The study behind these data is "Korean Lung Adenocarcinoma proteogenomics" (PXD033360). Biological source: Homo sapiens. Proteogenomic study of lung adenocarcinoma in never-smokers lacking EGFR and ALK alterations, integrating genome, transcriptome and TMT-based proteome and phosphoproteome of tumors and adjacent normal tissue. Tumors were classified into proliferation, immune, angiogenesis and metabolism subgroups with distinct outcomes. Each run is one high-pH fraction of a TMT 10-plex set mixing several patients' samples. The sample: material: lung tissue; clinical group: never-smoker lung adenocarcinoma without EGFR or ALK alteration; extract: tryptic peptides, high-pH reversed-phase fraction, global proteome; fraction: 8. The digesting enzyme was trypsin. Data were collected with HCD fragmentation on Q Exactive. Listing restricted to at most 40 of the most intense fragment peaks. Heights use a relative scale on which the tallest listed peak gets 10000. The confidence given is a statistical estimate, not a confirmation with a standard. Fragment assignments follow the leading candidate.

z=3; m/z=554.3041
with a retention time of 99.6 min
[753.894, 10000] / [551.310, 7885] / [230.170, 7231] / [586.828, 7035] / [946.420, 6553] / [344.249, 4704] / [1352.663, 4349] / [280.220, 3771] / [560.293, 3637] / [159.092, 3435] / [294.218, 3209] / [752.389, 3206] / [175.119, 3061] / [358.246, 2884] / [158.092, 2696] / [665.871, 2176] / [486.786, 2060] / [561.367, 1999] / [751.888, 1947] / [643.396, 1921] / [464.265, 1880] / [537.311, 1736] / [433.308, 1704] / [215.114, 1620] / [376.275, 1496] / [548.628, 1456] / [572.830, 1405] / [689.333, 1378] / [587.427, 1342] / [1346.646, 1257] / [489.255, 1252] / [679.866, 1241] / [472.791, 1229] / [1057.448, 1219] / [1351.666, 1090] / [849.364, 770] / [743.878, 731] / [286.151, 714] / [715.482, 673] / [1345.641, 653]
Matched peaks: 175.119 y1, 489.255 y4, 560.293 y5, 689.333 y6, 849.364 y7, 946.420 y8, 587.427 b1, 294.218 b1++, 715.482 b2, 358.246 b2++, 486.786 b4++, 551.310 b5++, 586.828 b6++, 679.866 b7++, 158.092 y1-NH3, 215.114 y2-NH3, 286.151 y3-NH3, 1057.448 y9-NH3, 548.628 prec-NH3+++, 159.092 imm(W), 230.170 cleaved tag
Top candidate: (tmt)-K(tmt)QPC(cam)EAWAGR, high
Monoisotopic mass: 1659.8921 Da | Mass error: -1.0 ppm | Protein match: Interferon-induced GTP-binding protein Mx2 (MX2, P20592) | Protein positions: 161-170 | Order not shown by the fragments: A8-G9